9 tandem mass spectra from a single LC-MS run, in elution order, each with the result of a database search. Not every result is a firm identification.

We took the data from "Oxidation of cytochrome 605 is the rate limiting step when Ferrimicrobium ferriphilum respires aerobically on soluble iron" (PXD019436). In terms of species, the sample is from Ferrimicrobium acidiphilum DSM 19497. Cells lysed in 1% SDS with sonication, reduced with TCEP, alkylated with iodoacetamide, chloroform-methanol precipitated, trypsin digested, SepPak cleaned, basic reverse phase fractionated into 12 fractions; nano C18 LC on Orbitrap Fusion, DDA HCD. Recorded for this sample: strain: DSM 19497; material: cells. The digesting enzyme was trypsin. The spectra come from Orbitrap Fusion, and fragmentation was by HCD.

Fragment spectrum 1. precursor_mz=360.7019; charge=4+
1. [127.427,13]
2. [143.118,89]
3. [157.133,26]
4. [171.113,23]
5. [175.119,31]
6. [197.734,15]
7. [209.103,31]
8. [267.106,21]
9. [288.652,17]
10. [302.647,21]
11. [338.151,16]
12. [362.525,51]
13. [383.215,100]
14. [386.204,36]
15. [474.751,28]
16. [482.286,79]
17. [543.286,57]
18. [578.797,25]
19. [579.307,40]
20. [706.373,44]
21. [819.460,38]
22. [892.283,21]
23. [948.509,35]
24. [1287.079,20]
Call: AVLAHELSHVAHR
Match confidence: very strong, 99%
Precursor neutral mass: 1438.778 Da | Order not fixed by the main ion series: A1-V2, S8-H9, A11-H12
Peaks accounted for: {"143.118": "a2", "171.113": "b2", "175.119": "y1", "209.103": "internal AH", "267.106": "internal HE", "362.525": "y9+++", "383.215": "y3", "386.204": "y10+++", "474.751": "y8++", "482.286": "y4", "543.286": "y9++", "578.797": "y10++", "706.373": "y6", "819.460": "y7", "948.509": "y8"}

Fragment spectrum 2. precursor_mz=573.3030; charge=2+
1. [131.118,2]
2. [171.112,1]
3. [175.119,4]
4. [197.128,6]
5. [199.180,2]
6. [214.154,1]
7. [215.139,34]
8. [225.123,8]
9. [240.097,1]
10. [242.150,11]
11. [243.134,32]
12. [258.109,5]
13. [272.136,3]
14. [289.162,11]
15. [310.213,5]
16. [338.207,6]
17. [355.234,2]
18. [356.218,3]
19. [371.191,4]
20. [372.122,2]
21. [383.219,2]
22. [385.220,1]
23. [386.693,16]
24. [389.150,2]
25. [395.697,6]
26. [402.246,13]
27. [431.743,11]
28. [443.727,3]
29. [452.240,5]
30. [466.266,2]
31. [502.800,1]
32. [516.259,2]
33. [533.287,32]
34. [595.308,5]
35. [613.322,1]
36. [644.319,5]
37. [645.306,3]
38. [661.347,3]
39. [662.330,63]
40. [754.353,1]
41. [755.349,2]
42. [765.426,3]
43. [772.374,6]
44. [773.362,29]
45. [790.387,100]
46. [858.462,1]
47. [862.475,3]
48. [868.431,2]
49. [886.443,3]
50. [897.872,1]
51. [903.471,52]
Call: ELIQQ[Deamidated]MLNR
Match confidence: very strong, 99%
Precursor neutral mass: 1144.591 Da | Order not fixed by the main ion series: E1-L2
Peaks accounted for: {"175.119": "y1", "214.154": "internal IQ-CO", "215.139": "a2", "225.123": "b2-H2O", "242.150": "internal IQ", "243.134": "b2", "258.109": "internal QQ[Deamidated]", "272.136": "y2-NH3", "289.162": "y2", "338.207": "b3-H2O", "355.234": "internal LIQ", "356.218": "b3", "371.191": "internal IQQ[Deamidated]", "385.220": "y3-NH3", "389.150": "internal QQ[Deamidated]M", "395.697": "y6++", "402.246": "y3", "443.727": "y7-NH3++", "452.240": "y7++", "466.266": "b4-H2O", "516.259": "y4-NH3", "533.287": "y4", "595.308": "b5-H2O", "613.322": "b5", "645.306": "y5-NH3", "662.330": "y5", "773.362": "y6-NH3", "790.387": "y6", "886.443": "y7-NH3", "903.471": "y7"}

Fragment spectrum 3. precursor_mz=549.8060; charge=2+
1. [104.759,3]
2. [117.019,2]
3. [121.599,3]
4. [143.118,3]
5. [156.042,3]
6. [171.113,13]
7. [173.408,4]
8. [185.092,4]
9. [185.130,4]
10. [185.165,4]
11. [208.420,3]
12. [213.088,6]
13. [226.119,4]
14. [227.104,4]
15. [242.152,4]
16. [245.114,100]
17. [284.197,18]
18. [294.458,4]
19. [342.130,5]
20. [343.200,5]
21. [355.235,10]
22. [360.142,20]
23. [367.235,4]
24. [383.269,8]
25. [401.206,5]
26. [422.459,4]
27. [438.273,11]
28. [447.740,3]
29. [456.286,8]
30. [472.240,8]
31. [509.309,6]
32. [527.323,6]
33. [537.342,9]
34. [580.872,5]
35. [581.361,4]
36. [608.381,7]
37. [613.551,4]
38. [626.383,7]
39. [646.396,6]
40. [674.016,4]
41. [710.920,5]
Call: VALVATAIDPE
Match confidence: very strong, 99%
Precursor neutral mass: 1097.597 Da | Order not fixed by the main ion series: V1-A2, A5-A7, P10-E11
Peaks accounted for: {"143.118": "a2", "171.113": "b2", "185.092": "internal DP-CO", "185.130": "internal AL", "213.088": "internal DP", "227.104": "y2-H2O", "245.114": "y2", "284.197": "b3", "342.130": "y3-H2O", "343.200": "internal VATA", "355.235": "internal ALVA", "360.142": "y3", "383.269": "b4", "401.206": "internal TAID", "537.342": "b6-H2O", "608.381": "b7-H2O", "626.383": "b7"}

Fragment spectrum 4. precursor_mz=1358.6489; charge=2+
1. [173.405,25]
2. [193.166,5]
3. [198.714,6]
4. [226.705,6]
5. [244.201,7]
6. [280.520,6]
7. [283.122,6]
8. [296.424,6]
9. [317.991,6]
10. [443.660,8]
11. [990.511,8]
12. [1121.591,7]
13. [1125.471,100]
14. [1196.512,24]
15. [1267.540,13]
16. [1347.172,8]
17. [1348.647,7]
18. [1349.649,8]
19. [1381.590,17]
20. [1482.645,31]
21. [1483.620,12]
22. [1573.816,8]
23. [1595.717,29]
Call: ITLSSASFNTVITNAAPC[Carbamidomethyl]TSSQASC[Carbamidomethyl]K
Match confidence: weak, 60%
Alternative assignments: other, weak, 40%
Precursor neutral mass: 2715.283 Da
Peaks accounted for: {"1121.591": "b11", "1125.471": "y10", "1196.512": "y11", "1267.540": "y12", "1349.649": "precursor-H2O++", "1381.590": "y13", "1482.645": "y14", "1573.816": "b16-H2O", "1595.717": "y15"}

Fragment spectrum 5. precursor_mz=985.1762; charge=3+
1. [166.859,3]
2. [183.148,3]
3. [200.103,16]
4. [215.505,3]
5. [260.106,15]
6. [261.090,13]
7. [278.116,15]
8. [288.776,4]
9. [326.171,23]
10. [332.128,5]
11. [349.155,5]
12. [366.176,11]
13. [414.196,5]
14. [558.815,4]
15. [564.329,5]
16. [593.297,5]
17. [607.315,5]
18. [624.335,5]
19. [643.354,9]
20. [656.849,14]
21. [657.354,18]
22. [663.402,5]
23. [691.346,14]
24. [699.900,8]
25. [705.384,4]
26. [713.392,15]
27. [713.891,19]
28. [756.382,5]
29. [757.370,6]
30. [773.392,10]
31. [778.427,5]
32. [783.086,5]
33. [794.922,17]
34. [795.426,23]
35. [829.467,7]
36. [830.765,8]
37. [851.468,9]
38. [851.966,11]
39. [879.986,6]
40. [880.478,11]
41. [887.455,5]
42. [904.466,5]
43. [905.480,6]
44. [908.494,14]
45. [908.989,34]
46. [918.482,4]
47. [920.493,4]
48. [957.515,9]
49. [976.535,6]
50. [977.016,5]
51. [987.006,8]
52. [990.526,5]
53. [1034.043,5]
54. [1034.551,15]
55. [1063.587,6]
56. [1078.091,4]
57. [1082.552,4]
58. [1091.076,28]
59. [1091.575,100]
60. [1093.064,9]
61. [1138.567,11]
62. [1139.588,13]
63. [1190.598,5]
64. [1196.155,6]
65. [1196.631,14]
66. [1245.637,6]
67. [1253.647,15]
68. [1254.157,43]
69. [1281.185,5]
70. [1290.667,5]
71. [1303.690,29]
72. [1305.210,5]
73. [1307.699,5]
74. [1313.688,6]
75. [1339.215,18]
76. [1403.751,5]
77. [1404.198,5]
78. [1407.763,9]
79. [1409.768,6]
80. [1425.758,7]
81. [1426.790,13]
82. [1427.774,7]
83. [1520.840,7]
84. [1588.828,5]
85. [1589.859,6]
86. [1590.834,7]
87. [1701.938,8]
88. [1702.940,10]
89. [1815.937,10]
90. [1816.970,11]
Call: WLVQALHGHGNVIYLGGPPGNPIDVAQM
Match confidence: very strong, 99%
Precursor neutral mass: 2952.507 Da | Order not fixed by the main ion series: W1-N11, P18-G20, Q27-M28
Peaks accounted for: {"260.106": "y2-H2O", "261.090": "y2-NH3", "278.116": "y2", "326.171": "internal PID", "332.128": "y3-NH3", "349.155": "y3", "366.176": "internal PPGN", "414.196": "internal DVAQ", "607.315": "b11++", "624.335": "internal PIDVAQ", "656.849": "b12++", "657.354": "b12++ isotope", "713.392": "b13++", "713.891": "b13++ isotope", "773.392": "y7", "794.922": "b14++", "795.426": "b14++ isotope", "851.468": "b15++", "851.966": "b15++ isotope", "879.986": "b16++", "908.494": "b17++", "1034.043": "b20++", "1082.552": "b10-NH3", "1091.076": "b21++", "1138.567": "y11", "1139.588": "b22++", "1196.155": "b23++", "1253.647": "b24++", "1407.763": "b13-H2O", "1425.758": "b13", "1588.828": "b14", "1701.938": "b15", "1702.940": "b15 isotope", "1815.937": "b17"}

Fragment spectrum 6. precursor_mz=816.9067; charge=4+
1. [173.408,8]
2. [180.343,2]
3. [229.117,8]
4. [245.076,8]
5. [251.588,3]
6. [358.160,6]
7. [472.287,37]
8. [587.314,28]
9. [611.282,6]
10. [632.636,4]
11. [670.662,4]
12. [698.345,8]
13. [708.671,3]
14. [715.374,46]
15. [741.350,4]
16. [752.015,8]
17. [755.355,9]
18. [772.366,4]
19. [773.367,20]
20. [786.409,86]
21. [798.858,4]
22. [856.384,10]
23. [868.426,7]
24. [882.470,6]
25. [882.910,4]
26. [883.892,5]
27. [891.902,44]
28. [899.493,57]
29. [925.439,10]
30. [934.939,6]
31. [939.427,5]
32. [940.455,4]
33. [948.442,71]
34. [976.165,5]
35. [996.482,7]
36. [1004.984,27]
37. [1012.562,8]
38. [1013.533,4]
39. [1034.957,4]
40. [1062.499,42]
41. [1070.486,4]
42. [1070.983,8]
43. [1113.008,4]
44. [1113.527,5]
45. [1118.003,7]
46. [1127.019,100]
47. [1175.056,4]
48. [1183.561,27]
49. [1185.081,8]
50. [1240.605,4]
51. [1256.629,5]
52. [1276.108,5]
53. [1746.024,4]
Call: SVTEGHPDKMADQISDAILDEILAQDPISR
Match confidence: strong, 90%
Precursor neutral mass: 3263.598 Da | Order not fixed by the main ion series: S1-H6, P7-I14, S15-D16, P27-R30
Peaks accounted for: {"229.117": "internal LD", "245.076": "internal DE", "358.160": "internal LDE", "472.287": "y4", "587.314": "y5", "611.282": "b6", "632.636": "b18+++", "698.345": "y6-NH3", "708.671": "b20+++", "715.374": "y6", "755.355": "b14++", "786.409": "y7", "856.384": "b16++", "882.470": "y8-NH3", "891.902": "b17++", "899.493": "y8", "948.442": "b18++", "1004.984": "b19++", "1062.499": "b20++", "1127.019": "b21++", "1175.056": "b22-NH3++", "1183.561": "b22++"}

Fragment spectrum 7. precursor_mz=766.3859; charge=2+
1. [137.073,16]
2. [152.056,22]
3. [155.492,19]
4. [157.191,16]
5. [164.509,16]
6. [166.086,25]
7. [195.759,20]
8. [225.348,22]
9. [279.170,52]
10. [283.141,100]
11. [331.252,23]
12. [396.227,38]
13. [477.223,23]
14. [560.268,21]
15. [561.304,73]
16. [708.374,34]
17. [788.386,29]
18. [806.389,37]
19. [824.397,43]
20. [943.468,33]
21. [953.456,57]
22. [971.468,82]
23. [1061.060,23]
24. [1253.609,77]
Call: FPMTFTVFPGQLF
Match confidence: strong, 90%
Precursor neutral mass: 1530.757 Da | Order not fixed by the main ion series: F1-T4, F5-V7, P9-Q11
Peaks accounted for: {"166.086": "y1", "279.170": "y2", "283.141": "internal PGQ", "396.227": "internal PGQL", "477.223": "b4", "561.304": "y5", "708.374": "y6", "806.389": "b7-H2O", "824.397": "b7", "953.456": "b8-H2O", "971.468": "b8", "1253.609": "b11"}

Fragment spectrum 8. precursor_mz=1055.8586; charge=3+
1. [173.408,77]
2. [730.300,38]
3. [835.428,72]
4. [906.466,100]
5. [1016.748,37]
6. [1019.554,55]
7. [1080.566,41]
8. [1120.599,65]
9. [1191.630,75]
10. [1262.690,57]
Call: MNVSN[Deamidated]GALVSSLASDDLDLAATLAQEVNAFK
Match confidence: weak, 45%
Alternative assignments: MN[Deamidated]VSNGALVSSLASDDLDLAATLAQEVNAFK, very weak, 10%; other, weak, 45%
Precursor neutral mass: 3164.554 Da
Peaks accounted for (first sequence): {"835.428": "y7", "906.466": "y8", "1019.554": "y9", "1120.599": "y10", "1191.630": "y11", "1262.690": "y12"}

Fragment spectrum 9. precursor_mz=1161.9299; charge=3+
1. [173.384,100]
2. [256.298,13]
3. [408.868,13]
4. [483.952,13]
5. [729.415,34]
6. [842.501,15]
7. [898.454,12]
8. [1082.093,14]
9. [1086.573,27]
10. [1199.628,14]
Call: Q[Deamidated]DQGAPLSVAEQVVSIFAGTN[Deamidated]GLLDELPVADVTK
Match confidence: very weak, 15%
Alternative assignments: QDQGAPLSVAEQ[Deamidated]VVSIFAGTN[Deamidated]GLLDELPVADVTK, very weak, 15%; QDQ[Deamidated]GAPLSVAEQVVSIFAGTN[Deamidated]GLLDELPVADVTK, very weak, 15%; other, weak, 55%
Localization is not certain.
Precursor neutral mass: 3482.768 Da
Peaks accounted for (first sequence): {"729.415": "y7", "842.501": "y8", "1086.573": "y10", "1199.628": "y11"}